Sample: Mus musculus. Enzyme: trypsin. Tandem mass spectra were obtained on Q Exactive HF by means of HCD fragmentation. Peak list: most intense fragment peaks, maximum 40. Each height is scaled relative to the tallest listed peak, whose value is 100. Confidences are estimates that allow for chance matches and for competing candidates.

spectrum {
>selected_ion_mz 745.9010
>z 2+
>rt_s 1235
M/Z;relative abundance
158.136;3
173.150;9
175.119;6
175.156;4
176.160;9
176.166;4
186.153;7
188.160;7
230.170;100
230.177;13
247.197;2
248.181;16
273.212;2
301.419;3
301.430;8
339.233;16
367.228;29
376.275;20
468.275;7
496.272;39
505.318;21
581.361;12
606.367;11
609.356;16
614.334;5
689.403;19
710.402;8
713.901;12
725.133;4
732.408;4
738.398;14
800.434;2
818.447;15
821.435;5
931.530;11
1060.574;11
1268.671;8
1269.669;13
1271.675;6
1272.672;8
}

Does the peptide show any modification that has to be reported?
Yes. Modification entry: a TMT 6/10/11-plex tag on the N-terminus, oxidation on M5 and a TMT 6/10/11-plex tag on K8.

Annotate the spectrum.
intact tag	230.170
a1+	339.233
b1+	367.228
y1+	376.275
a2+	468.275
b2+	496.272
y2+	505.318
a3+	581.361
y3+	606.367
b3+	609.356
y4-CH4SO+	689.403
a4+	710.402
p-CH4SO++	713.901
b4+	738.398
y5-CH4SO+	818.447
b5-CH4SO+	821.435
y6-CH4SO+	931.530
y7-CH4SO+	1060.574

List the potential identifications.
(+229.16)-HEIEM(+15.99)TEK(+229.16)
Estimated probability: 99%